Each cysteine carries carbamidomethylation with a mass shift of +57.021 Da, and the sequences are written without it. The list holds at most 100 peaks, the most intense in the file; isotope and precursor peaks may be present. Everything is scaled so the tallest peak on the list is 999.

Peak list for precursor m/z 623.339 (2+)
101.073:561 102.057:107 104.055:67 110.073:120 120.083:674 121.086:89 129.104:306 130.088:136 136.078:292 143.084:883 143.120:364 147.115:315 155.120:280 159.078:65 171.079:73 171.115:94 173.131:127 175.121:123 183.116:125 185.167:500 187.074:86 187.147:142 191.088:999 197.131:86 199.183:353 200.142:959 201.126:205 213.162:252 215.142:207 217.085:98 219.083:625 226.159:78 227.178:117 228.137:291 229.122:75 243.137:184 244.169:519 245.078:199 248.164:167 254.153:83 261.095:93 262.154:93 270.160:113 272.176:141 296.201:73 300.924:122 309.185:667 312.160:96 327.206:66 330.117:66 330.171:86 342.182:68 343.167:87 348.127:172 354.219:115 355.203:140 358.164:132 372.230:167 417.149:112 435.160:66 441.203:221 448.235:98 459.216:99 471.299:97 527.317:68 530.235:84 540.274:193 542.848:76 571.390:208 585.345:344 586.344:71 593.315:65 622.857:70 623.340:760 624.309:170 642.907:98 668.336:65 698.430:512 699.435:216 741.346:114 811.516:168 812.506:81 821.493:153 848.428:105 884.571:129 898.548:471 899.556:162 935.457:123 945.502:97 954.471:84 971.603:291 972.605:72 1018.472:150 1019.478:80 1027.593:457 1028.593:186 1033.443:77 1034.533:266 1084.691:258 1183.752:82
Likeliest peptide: SMESLLNVQPK, 99%
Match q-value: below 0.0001 | Neutral mass: 1244.663 Da
Ions assigned: 101.073 Imm-Q, 102.057 Imm-E, 104.055 Imm-M, 129.104 y1-H2O, 130.088 y1-NH3, 147.115 y1, 191.088 a2, 219.083 b2, 226.159 y2-H2O, 244.169 y2, 312.160 internal-ESL-H2O, 327.206 internal-LNV, 330.117 b3-H2O, 330.171 internal-ESL, 342.182 internal-NVQ, 348.127 b3, 354.219 y3-H2O, 355.203 y3-NH3, 372.230 y3, 417.149 b4-H2O, 435.160 b4, 471.299 y4, 530.235 b5-H2O, 585.345 y5, 586.344 y5 iso1, 623.340 prec++, 698.430 y6, 699.435 y6 iso1, 811.516 y7, 898.548 y8, 899.556 y8 iso1, 1027.593 y9, 1028.593 y9 iso1

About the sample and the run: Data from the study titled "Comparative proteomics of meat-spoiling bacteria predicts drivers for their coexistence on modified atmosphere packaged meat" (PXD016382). Protease for the digest: trypsin. Which instrument and fragmentation? Q Exactive HF-X and HCD.